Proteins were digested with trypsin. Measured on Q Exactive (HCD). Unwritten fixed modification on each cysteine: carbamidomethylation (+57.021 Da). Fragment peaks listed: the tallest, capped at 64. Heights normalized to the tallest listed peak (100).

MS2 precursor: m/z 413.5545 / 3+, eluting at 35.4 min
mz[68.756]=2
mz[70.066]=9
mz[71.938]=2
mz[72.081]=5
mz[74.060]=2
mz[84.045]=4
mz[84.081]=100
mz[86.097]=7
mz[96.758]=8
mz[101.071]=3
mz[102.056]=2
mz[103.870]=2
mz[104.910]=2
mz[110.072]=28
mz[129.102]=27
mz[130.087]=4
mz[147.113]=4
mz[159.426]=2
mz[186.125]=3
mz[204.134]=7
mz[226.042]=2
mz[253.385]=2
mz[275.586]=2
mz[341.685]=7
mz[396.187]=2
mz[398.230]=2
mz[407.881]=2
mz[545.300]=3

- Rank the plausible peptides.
  KAEDLHNVQGK, 99%

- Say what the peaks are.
  72.081 (V immonium) | 74.060 (y1^2) | 84.045 (E-18 immonium) | 84.081 (K-17 immonium) | 86.097 (L/I immonium) | 101.071 (Q immonium) | 102.056 (E immonium) | 110.072 (H immonium) | 129.102 (y1-18) | 130.087 (y1-17) | 147.113 (y1) | 186.125 (y2-18) | 204.134 (y2) | 341.685 (y6^2) | 396.187 (b7-17^2) | 398.230 (y7^2) | 407.881 (precursor-17^3) | 545.300 (y5)

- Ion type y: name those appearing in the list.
  y1, y2, y5, y6 and y7.

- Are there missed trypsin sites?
  1 (after K1).

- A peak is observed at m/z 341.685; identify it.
  That's y6^2 at m/z 341.685, in other words the last 6 residues (HNVQGK), charge 2+.